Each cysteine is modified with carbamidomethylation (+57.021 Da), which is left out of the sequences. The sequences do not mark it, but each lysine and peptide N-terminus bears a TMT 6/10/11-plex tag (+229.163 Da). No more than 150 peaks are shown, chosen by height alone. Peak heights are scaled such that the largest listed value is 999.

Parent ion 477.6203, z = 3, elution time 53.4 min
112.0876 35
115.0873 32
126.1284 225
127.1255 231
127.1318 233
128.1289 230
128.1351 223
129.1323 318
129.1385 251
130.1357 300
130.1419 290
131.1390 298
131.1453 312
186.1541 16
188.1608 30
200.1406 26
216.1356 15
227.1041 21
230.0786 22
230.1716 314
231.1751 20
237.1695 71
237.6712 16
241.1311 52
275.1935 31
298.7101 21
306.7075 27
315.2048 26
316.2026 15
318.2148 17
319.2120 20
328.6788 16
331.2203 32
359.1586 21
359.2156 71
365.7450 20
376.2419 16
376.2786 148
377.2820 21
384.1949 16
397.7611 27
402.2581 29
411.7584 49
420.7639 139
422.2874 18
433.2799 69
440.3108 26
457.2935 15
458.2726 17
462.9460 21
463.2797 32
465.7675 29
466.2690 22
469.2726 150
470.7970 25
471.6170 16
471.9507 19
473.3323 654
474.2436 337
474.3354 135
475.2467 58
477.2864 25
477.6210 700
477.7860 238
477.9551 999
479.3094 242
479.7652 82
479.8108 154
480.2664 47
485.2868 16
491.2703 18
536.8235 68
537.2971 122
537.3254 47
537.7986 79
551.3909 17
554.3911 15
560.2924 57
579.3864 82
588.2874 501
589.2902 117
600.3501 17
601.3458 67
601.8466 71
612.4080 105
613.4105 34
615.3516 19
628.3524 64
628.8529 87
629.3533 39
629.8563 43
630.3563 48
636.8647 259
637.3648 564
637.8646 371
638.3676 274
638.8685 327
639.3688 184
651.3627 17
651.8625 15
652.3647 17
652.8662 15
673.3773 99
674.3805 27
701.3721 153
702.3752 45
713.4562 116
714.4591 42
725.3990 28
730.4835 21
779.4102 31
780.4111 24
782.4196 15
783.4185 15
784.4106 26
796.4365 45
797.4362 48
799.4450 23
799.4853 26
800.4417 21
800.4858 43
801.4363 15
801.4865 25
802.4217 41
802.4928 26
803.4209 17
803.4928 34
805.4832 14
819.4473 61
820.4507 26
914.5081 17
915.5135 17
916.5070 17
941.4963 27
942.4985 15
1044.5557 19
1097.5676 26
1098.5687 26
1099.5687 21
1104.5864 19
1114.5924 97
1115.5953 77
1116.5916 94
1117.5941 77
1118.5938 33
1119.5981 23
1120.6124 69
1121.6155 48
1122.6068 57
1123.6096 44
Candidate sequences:
#1 EDNITRPK (prob. 99%)
Modifications: only the fixed ones | Elemental formula: C56[13C]8H109N15[15N]2O19 | Bond coverage: 7 of 7 | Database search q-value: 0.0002 | Source protein: NMT1/THI5 like domain protein (Dhaf_0878, B8FX55) | Location: 134-141 | Protein's organism: Desulfitobacterium hafniense | Precursor neutral mass: 1429.839 Da
Fragment annotation:
ion	m/z
precursor+++ iso1	477.9551
precursor+++	477.6210
y2+	473.3323
b3+	588.2874
b2+	474.2436
reporter ion	129.1323
whole tag	230.1716
reporter ion	131.1453
reporter ion	130.1357
reporter ion	131.1390
reporter ion	130.1419
reporter ion	129.1385
y6++	479.3094
reporter ion	127.1318
reporter ion	127.1255
reporter ion	128.1289
reporter ion	126.1284
reporter ion	128.1351
y6++ iso1	479.8108
b4+	701.3721
y1+	376.2786
y2+ iso1	474.3354
b3+ iso1	589.2902
y4-NH3+	713.4562
y3-NH3+	612.4080
a4+	673.3773
b6++	479.7652
b1+	359.2156
y2++	237.1695
y7++	536.8235
b2+ iso1	475.2467
a3+	560.2924
b6++ iso1	480.2664
y7++ iso1	537.3254
b4+ iso1	702.3752
y4-NH3+ iso1	714.4591
b5+	802.4217
imm. R-NH3	112.0876
y3-NH3+ iso1	613.4105
a1+	331.2203
y3-NH3++	306.7075
a4+ iso1	674.3805
b6-NH3+	941.4963
b5-H2O+	784.4106
y6-NH3++	470.7970
DN internal	230.0786
y1+ iso1	377.2820
y4+	730.4835
whole tag iso1	231.1751
y4++	365.7450
precursor-H2O+++ iso1	471.9507
y5++	422.2874
b5+ iso1	803.4209
precursor-H2O+++	471.6170
y2++ iso1	237.6712
NITR internal	485.2868
b6-NH3+ iso1	942.4985

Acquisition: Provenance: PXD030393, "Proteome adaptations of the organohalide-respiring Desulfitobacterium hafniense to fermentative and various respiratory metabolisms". Sample origin: Desulfitobacterium hafniense DCB-2. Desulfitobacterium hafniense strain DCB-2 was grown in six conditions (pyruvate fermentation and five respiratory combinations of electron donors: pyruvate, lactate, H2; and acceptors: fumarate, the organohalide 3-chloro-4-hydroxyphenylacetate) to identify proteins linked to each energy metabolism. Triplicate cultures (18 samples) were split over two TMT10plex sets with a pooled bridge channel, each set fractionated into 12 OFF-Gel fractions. Sample conditions: strain: DCB-2; material: cells; extract: OFF-Gel peptide fraction; fraction: 07. Protease for the digest: trypsin. Spectra were recorded on Orbitrap Fusion Lumos using HCD fragmentation.